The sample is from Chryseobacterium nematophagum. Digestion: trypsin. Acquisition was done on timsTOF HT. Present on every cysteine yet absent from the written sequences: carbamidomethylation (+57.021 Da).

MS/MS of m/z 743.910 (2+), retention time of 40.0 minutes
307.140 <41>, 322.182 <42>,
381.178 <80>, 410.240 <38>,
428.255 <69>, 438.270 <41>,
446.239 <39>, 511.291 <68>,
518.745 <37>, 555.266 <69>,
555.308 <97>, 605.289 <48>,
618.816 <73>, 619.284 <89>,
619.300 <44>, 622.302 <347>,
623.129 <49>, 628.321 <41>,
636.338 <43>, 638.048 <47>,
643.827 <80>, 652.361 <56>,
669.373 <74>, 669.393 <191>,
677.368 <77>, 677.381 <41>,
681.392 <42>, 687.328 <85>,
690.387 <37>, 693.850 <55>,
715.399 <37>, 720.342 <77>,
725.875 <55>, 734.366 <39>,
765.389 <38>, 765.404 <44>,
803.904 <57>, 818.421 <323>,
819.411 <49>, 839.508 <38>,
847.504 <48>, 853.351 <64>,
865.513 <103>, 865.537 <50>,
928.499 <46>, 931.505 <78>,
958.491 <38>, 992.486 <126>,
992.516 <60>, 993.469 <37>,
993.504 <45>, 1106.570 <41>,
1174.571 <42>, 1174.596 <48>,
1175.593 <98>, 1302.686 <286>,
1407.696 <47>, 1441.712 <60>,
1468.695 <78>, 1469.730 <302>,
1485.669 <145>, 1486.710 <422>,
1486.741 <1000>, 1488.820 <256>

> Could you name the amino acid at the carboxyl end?
Lysine [K].

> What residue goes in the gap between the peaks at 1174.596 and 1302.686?
The two peaks differ by 128.090; this matches lysine (K), residue mass 128.095.

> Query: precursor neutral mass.
Taking the proton mass 1.00728 off the m/z and then multiplying by 2 gives 1485.805 Da.

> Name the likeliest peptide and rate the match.
ALKDQLPVPFACK - confident

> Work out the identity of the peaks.
y5 at 622.30, y7 at 818.42, y11 at 1302.69, b6 at 669.39, b8 at 865.51, y8 at 931.51, b4 at 428.26, b6-NH3 at 652.36, b8-H2O at 847.50, y10 at 1174.60, y2 at 307.14, int QLPV at 438.27, b4-H2O at 410.24